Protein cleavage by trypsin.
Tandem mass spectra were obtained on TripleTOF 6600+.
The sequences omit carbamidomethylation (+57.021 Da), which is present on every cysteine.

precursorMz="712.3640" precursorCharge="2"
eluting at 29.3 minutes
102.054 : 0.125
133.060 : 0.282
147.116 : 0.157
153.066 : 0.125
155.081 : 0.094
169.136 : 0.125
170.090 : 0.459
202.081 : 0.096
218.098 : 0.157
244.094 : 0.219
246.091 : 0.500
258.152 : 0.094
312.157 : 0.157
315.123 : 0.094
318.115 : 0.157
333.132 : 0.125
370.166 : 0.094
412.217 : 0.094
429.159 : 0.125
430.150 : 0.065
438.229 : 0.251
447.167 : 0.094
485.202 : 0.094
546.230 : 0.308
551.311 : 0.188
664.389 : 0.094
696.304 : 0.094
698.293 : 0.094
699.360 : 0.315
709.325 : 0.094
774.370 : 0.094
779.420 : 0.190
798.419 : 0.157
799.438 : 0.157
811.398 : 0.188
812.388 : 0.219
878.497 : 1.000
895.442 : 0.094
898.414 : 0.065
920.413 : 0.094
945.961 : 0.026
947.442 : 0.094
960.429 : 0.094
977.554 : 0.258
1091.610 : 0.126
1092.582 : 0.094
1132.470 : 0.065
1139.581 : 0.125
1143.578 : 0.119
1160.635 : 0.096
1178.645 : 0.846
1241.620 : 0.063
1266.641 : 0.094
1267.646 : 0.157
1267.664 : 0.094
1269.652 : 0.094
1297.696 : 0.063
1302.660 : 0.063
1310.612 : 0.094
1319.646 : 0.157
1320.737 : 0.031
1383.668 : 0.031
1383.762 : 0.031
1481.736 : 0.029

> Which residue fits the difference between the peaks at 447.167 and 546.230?
The separation is 99.063, consistent with valine (V) at residue mass 99.068.

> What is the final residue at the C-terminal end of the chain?
Lysine [K].

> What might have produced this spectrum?
NMSNVVDLLYQK
How sure: confident, 99%

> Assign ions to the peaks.
878.497 [y7]; 1178.645 [y10]; 246.091 [b2]; 546.230 [b5]; 977.554 [y8]; 438.229 [y3]; 779.420 [y6]; 551.311 [y4]; 218.098 [a2]; 1091.610 [y9]; 429.159 [b4-H2O]; 202.081 [int. SN]; 1160.635 [y10-H2O]; 447.167 [b4]

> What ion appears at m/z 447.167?
The peak at m/z 447.167 is the ion b4, which here means the first 4 residues (NMSN), charge 1+.